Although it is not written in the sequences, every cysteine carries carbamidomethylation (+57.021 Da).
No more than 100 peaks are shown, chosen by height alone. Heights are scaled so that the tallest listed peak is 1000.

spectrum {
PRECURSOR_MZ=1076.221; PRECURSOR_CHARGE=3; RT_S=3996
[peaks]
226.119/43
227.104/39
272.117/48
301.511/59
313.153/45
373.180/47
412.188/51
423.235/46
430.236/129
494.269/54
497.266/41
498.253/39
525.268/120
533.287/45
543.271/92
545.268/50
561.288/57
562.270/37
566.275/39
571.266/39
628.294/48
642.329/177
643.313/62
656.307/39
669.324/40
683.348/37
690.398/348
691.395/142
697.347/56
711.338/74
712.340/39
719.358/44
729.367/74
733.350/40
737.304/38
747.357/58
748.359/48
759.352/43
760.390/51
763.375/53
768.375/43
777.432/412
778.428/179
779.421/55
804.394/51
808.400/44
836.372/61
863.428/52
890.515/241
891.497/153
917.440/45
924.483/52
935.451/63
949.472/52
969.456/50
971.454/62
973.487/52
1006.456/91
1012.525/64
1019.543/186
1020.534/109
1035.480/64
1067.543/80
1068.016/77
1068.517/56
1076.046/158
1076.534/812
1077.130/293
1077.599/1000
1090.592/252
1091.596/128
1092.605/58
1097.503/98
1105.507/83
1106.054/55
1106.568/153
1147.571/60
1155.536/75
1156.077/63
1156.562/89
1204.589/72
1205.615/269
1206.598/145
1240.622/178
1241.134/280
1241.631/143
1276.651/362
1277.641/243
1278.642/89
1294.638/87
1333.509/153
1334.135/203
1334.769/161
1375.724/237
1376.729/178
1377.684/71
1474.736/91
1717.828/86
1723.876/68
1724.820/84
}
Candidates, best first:
1. TTSTGLWGLVNNAGHNEVVADAELSPVATFR [fairly confident]
Modified residues: none; Chemical formula: C141H220N40O47; Monoisotopic mass: 3225.6055 Da; Cleavages seen: 14 of 30; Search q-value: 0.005; Source protein: 11-beta-hydroxysteroid dehydrogenase type 2 (HSD11B2, P80365); Organism: Homo sapiens; Precursor neutral mass: 3225.641 Da; Stretches of unproven order: T1-L6, L9-V10, N11-V18, P26-V27, T29-R31
Ions assigned:
423.235: y3
494.269: y4
543.271: b6-H2O
561.288: b6
690.398: y6
691.395: y6 iso1
729.367: b7-H2O
747.357: b7
748.359: b7 iso1
760.390: y7-NH3
777.432: y7
778.428: y7 iso1
804.394: b8
890.515: y8
917.440: b18-H2O(2+)
1019.543: y9
1090.592: y10
1091.596: y10 iso1
1092.605: y10 iso2
1106.054: y21(2+)
1205.615: y11
1240.622: y24(2+)
1276.651: y12
1375.724: y13
1376.729: y13 iso1

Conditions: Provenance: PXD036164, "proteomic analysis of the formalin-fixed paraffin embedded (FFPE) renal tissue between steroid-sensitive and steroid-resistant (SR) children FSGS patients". organism=Homo sapiens. The proteins were cleaved with trypsin. Instrument used: Q Exactive HF. Fragmentation used: HCD.